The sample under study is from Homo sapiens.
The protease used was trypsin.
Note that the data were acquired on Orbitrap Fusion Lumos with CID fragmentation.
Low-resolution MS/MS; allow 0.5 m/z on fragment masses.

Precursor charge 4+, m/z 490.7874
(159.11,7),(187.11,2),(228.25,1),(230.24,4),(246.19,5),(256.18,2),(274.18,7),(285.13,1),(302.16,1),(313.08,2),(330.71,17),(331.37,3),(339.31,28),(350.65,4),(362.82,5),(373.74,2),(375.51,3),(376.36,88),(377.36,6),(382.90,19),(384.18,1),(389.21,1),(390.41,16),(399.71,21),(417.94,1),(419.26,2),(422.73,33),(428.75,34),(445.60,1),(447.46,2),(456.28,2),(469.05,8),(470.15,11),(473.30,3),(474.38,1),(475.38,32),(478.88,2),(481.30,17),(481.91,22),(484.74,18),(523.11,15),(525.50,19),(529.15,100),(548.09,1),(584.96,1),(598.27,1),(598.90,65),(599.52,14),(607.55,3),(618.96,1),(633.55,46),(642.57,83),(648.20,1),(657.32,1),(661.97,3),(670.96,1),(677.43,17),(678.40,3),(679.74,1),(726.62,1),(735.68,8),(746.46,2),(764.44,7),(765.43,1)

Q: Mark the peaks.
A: 376.36 y1+ +K[TMT6plex] | 246.19 y2++ +D | 677.43 y3+ +W | 764.44 y4+ +S | 382.90 y4++ | 456.28 y5++ +F | 362.82 b2++ +[TMT6plex]-HK[TMT6plex] | 469.05 b4++ +PD | 525.50 b5++ +L | 598.90 b6++ +F | 399.71 b6+++ | 642.57 b7++ +S | 428.75 b7+++ | 735.68 b8++ +W | 529.15 b9+++ +D | 473.30 y2-H2O+ | 746.46 y4-H2O+ | 633.55 b7-H2O++ | 339.31 a1+ or y3++ | 159.11 immonium W | 377.36 y1+ iso1 | 474.38 y2-H2O+ iso1 | 678.40 y3+ iso1 | 765.43 y4+ iso1

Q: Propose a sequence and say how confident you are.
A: [TMT6plex]-HK[TMT6plex]PDLFSWDK[TMT6plex]
Probability: 99%